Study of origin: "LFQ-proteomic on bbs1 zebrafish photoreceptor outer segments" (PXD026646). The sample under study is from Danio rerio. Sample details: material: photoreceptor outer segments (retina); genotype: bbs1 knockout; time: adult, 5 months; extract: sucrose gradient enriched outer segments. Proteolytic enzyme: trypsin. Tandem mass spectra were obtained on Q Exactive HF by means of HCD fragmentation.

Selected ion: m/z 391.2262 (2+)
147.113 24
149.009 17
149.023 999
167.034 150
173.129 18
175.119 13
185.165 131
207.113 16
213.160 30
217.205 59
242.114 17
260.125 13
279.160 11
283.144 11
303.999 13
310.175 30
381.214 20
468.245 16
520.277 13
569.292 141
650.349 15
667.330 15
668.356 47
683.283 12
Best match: IVTSAYK
Probability: 0.99
Modified residues: none; Elemental formula: C36H60N8O11; Precursor error: -0.4 ppm; Explained intensity: 26%; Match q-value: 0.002; Precursor neutral mass: 780.438 Da; Stretches of unproven order: none
Interpreted peaks: 569.292 -> y5, 185.165 -> a2, 668.356 -> y6, 310.175 -> y2, 213.160 -> b2, 147.113 -> y1, 381.214 -> y3, 242.114 -> internal TSA-H2O, 468.245 -> y4, 650.349 -> y6-H2O, 260.125 -> internal TSA